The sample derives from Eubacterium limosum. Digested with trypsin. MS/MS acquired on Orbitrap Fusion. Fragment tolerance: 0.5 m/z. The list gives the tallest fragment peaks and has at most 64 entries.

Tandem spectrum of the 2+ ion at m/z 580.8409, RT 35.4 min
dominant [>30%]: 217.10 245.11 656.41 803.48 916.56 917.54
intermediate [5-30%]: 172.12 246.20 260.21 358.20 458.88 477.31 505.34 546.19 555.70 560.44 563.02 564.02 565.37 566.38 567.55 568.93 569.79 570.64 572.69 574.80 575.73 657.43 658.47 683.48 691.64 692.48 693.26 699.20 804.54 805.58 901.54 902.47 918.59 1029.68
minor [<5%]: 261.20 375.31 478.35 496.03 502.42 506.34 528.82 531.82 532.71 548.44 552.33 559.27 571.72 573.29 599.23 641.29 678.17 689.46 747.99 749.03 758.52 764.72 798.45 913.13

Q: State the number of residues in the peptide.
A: Residue count: 10.

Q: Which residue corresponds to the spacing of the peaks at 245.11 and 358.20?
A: A residue mass of 113.08, that of leucine or isoleucine (L/I), matches the observed gap of 113.09.

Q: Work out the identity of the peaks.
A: 260.21 y2 +IK; 375.31 y3 +D; 559.27 y5 +AI; 656.41 y6 +P; 803.48 y7 +F; 916.56 y8 +I; 458.88 y8 2+; 1029.68 y9 +I; 245.11 b2 +MI; 358.20 b3 +I; 505.34 b4 +F; 901.54 b8; 217.10 a2; 477.31 a4; 758.52 a7; 572.69 precursor-NH3 2+; 506.34 b4 isotope; 657.43 y6 isotope; 804.54 y7 isotope; 902.47 b8 isotope; 917.54 y8 isotope

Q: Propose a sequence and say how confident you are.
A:
- MIIFPAIDIK - 0.99

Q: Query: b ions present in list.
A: b2, b3, b4 and b8.